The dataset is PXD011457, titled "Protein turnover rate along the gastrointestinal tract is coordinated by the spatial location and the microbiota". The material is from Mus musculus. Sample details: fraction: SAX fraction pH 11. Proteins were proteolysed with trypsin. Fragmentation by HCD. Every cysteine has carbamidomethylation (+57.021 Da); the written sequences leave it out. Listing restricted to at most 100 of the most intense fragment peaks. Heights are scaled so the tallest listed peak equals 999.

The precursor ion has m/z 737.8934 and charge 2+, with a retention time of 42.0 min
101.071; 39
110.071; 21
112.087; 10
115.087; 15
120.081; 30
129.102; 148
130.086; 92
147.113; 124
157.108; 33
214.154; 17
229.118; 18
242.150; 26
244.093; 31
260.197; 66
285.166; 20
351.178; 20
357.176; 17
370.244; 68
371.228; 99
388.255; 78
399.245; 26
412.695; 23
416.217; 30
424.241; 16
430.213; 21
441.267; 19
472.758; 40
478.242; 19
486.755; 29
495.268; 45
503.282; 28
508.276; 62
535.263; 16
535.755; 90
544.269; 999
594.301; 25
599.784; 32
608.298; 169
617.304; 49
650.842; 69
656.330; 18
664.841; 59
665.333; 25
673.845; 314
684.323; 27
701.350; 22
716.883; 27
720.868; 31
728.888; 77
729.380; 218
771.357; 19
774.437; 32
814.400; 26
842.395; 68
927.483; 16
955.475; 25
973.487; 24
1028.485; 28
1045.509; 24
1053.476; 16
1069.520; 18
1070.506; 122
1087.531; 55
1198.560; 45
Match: RQRMESALDQLK (99%)
Chemical formula: C60H107N21O20S; Calculated monoisotopic mass: 1473.7722 Da; Precursor error: +0.0 ppm; Bond coverage: 8 of 11; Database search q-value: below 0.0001; Protein match: Transaldolase (Taldo1, Q93092); Organism: Mus musculus; Precursor neutral mass: 1473.772 Da; Order not shown by the fragments: R1-Q2, M4-E5, S6-A7
Peak identities: 101.071 = imm Q, 112.087 = imm R-NH3, 129.102 = y1-H2O, 130.086 = y1-NH3, 147.113 = y1, 214.154 = int. QL-CO, 229.118 = int. LD, 242.150 = int. QL, 244.093 = int. DQ, 260.197 = y2, 285.166 = b2, 357.176 = int. LDQ, 370.244 = y3-H2O, 371.228 = y3-NH3, 388.255 = y3, 424.241 = b3-NH3, 430.213 = b7(2+), 441.267 = b3, 478.242 = b8-NH3(2+), 486.755 = b8(2+), 503.282 = y4, 535.263 = b9-H2O(2+), 535.755 = b9-NH3(2+), 544.269 = b9(2+), 599.784 = b10-NH3(2+), 608.298 = b10(2+), 650.842 = y11-H2O(2+), 656.330 = b11-NH3(2+), 664.841 = b11(2+), 684.323 = b5-NH3, 701.350 = b5, 728.888 = prec-H2O(2+), 729.380 = prec-NH3(2+), 771.357 = b6-NH3, 774.437 = y7, 842.395 = b7-NH3, 955.475 = b8-NH3, 1069.520 = b9-H2O, 1070.506 = b9-NH3, 1087.531 = b9, 1198.560 = b10-NH3